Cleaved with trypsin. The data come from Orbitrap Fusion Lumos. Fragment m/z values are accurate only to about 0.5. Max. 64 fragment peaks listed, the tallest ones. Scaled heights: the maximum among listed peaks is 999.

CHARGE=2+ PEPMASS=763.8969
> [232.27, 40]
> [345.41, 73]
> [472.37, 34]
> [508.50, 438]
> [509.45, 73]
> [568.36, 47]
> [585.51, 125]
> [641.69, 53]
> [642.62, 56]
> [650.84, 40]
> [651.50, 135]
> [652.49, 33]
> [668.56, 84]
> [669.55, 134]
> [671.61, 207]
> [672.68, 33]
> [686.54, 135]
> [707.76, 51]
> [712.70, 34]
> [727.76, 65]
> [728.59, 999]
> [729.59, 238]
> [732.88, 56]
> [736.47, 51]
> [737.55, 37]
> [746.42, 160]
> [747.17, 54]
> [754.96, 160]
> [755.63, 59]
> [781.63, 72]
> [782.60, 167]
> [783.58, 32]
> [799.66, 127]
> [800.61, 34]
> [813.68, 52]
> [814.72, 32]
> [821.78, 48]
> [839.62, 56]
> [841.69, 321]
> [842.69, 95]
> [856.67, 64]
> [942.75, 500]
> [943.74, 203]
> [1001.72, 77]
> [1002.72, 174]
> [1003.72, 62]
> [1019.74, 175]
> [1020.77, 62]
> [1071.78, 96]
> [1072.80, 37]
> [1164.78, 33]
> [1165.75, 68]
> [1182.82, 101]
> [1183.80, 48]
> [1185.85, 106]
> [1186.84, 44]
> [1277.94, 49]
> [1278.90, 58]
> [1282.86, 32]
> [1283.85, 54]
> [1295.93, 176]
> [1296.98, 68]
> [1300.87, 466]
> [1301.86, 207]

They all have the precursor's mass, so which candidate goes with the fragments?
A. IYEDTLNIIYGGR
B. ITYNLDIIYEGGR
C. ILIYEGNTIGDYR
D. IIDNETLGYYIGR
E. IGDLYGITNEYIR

D fits best. b and y ions that find a matching peak: 3 for A, 3 for B, 3 for C, 19 for D and 2 for E.

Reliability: 99%
Ion assignments: 232.27 -> y2, 345.41 -> y3, 508.50 -> y4, 509.45 -> y4 iso1, 585.51 -> b5, 668.56 -> b6-H2O, 669.55 -> b6-NH3, 671.61 -> y5, 672.68 -> y5 iso1, 686.54 -> b6, 707.76 -> y12^2+, 728.59 -> y6, 729.59 -> y6 iso1, 754.96 -> parent-H2O^2+, 781.63 -> b7-H2O, 782.60 -> b7-NH3, 783.58 -> b7-NH3 iso1, 799.66 -> b7, 800.61 -> b7 iso1, 839.62 -> b8-NH3, 841.69 -> y7, 842.69 -> y7 iso1, 856.67 -> b8, 942.75 -> y8, 943.74 -> y8 iso1, 1001.72 -> b9-H2O, 1002.72 -> b9-NH3, 1003.72 -> b9-NH3 iso1, 1019.74 -> b9, 1020.77 -> b9 iso1, 1071.78 -> y9, 1072.80 -> y9 iso1, 1164.78 -> b10-H2O, 1165.75 -> b10-NH3, 1182.82 -> b10, 1183.80 -> b10 iso1, 1185.85 -> y10, 1186.84 -> y10 iso1, 1277.94 -> b11-H2O, 1278.90 -> b11-NH3, 1282.86 -> y11-H2O, 1283.85 -> y11-NH3, 1295.93 -> b11, 1296.98 -> b11 iso1, 1300.87 -> y11, 1301.86 -> y11 iso1